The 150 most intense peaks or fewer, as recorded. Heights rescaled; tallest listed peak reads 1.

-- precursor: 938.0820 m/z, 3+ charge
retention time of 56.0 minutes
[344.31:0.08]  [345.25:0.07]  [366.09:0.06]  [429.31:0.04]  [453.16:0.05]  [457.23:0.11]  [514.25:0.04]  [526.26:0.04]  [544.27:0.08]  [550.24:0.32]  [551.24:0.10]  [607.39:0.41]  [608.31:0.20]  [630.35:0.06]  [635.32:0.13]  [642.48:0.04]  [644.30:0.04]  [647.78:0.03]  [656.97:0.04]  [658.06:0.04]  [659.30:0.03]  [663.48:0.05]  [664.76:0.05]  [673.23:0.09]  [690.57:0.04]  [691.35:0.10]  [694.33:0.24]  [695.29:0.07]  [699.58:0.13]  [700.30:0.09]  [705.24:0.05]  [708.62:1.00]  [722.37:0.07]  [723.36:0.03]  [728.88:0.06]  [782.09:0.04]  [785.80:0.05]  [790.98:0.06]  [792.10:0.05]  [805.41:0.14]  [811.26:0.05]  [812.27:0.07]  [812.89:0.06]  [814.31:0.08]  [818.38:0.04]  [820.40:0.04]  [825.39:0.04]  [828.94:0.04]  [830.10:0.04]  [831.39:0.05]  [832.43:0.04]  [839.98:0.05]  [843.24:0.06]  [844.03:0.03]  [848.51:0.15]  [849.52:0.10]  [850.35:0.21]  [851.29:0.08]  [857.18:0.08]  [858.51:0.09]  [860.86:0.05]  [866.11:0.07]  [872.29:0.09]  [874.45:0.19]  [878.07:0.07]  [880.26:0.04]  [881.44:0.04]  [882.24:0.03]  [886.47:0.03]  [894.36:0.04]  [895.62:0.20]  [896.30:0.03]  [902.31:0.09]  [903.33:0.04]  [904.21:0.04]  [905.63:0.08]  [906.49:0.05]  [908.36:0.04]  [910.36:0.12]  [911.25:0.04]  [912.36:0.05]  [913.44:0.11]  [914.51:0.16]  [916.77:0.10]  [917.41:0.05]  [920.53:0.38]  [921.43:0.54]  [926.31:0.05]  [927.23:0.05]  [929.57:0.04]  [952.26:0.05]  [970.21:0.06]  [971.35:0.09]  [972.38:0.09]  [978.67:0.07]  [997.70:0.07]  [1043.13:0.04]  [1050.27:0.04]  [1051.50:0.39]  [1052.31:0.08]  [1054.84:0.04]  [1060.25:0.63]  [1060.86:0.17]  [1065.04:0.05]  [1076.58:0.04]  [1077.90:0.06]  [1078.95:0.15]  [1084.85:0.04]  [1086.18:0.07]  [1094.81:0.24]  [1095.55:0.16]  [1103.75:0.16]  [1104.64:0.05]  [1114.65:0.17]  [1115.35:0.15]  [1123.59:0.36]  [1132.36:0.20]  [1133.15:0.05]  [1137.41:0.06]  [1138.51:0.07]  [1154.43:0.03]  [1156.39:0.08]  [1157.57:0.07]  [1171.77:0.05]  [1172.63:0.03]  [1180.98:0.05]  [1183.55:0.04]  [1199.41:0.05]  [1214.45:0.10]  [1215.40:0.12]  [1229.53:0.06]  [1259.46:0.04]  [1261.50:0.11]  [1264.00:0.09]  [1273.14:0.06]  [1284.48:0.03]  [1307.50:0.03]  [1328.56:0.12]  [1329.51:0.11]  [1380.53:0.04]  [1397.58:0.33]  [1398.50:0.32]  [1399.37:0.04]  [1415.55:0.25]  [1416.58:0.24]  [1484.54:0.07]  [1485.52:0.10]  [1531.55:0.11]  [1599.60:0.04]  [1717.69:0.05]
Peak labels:
  453.16 y4
  550.24 y5 +P
  607.39 y6 +G
  694.33 y7 +S
  971.35 y9 +NY
  1156.39 y11 +GQ
  1397.58 y14 +PGS
  1484.54 y15 +S
  635.32 b4
  722.37 b5 +S
  850.35 b6 +Q
  1051.50 b8 +SN
  1214.45 b9 +Y
  1328.56 b10 +N
  1415.55 b11 +S
  708.62 b11²⁺
  921.43 b16²⁺
  1060.25 b18²⁺ +NY
  1103.75 b19²⁺ +S
  1132.36 b20²⁺ +G
  1138.51 y11-H2O
  848.51 b15-H2O²⁺
  551.24 y5 isotope
  608.31 y6 isotope
  695.29 y7 isotope
  723.36 b5 isotope
  851.29 b6 isotope
  1052.31 b8 isotope
  1157.57 y11 isotope
  1329.51 b10 isotope
  1398.50 y14 isotope
  1416.58 b11 isotope
Proposed sequence: [TMT6plex]-QGGYSQSNYNSPGSGQNYSGPPSSY (prob. 99%)
Modifications: a TMT 6/10/11-plex tag on the N-terminus
Elemental formula: C117[13C]4H171N32[15N]O45
Calculated mass: 2811.2211 Da
Share of listed intensity explained: 45%
Backbone bonds with an ion: 13 of 24
Protein match: Interleukin enhancer-binding factor 3 (ILF3, Q12906)
Order not shown by the fragments: Q1-Y4, S7-N8, P12-S14, G15-Q16, N17-Y18, P22-Y25

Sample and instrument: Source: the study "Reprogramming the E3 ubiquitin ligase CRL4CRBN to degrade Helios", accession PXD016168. The biological material was derived from Homo sapiens. The enzyme used for digestion was trypsin. The spectra come from Orbitrap Fusion Lumos, and fragmentation was by CID. Expect fragment mass errors of up to 0.5 m/z.